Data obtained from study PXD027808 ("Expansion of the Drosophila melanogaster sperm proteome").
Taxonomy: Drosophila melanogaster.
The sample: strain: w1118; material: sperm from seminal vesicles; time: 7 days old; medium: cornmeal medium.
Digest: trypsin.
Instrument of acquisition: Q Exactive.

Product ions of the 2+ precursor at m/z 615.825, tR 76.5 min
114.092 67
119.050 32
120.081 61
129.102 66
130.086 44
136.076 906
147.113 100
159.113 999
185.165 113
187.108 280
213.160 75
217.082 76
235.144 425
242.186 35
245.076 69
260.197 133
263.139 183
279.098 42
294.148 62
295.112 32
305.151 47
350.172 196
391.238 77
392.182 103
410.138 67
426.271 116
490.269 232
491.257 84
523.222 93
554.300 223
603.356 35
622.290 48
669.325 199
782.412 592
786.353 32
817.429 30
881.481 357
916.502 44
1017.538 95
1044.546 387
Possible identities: {"SVYVIDYMLK": "99%"}
Formula: C58H91N11O16S | Explained intensity: 84% | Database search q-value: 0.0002 | Residues whose order the peaks leave open: S1-V2
Ions assigned:
y1	147.113
y2	260.197
y3	391.238
y4	554.300
y5	669.325
y6	782.412
y7	881.481
y8	1044.546
b2	187.108
b3	350.172
y1-H2O	129.102
y1-NH3	130.086
y2-H2O	242.186
a2	159.113
internal VI-CO	185.165
internal VI	213.160
internal VY-CO	235.144
internal VY	263.139
internal DY	279.098
internal YM	295.112
internal IDY	392.182
internal DYM	410.138
internal IDYM	523.222
Imm-Y	136.076